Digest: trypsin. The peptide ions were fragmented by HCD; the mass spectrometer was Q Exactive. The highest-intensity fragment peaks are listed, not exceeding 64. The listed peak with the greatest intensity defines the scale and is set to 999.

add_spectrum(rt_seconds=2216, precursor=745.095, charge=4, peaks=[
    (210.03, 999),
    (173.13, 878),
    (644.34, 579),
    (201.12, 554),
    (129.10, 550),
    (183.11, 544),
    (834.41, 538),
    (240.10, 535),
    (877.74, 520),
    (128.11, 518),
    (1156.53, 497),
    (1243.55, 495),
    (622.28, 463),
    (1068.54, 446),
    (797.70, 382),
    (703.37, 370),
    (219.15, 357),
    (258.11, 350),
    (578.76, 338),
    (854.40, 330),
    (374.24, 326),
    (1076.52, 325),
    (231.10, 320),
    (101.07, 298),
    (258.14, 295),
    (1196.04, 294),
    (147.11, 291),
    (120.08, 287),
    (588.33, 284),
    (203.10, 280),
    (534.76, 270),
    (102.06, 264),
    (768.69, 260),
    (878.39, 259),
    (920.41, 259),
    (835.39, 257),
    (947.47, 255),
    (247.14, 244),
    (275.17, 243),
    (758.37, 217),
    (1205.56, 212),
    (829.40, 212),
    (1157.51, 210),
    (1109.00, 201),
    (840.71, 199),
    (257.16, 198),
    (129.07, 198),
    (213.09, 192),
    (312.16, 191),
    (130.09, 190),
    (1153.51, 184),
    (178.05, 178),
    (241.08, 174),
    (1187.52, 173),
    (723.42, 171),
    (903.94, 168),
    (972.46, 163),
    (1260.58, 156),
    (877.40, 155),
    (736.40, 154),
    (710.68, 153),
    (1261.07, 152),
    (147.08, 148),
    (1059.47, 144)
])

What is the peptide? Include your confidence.
VTEQESSSGEHVTGTDKEELMDVDVQK (confidence 99%)

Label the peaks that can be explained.
y1 147.11, y2 275.17, y3 374.24, y5 588.33, y6 703.37, y7 834.41, y8 947.47, y9 1076.52, y10 1205.56, y15++ 854.40, y16++ 903.94, y17++ 972.46, y19+++ 710.68, y20++ 1109.00, y21+++ 768.69, y22++ 1196.04, y22+++ 797.70, y23++ 1260.58, y23+++ 840.71, b2 201.12, y1-H2O 129.10, y1-NH3 130.09, y2-H2O 257.16, y2-NH3 258.14, y22-NH3++ 1187.52, b2-H2O 183.11, b3-H2O 312.16, b17-NH3++ 878.39, a2 173.13, internal TE-CO 203.10, internal TE-H2O 213.09, internal TE 231.10, internal EQ-H2O 240.10, internal EQ 258.11, imm(Q) 101.07, imm(E) 102.06

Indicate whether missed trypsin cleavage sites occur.
Yes, 1: after K17.

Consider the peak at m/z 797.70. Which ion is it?
The ion observed at m/z 797.70 is y22+++. It represents the last 22 residues (SSSGEHVTGTDKEELMDVDVQK), charge 3+.

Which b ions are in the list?
b2.

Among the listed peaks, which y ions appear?
y1, y2, y3, y5, y6, y7, y8, y9, y10, y15, y16, y17, y19, y20, y21, y22 and y23.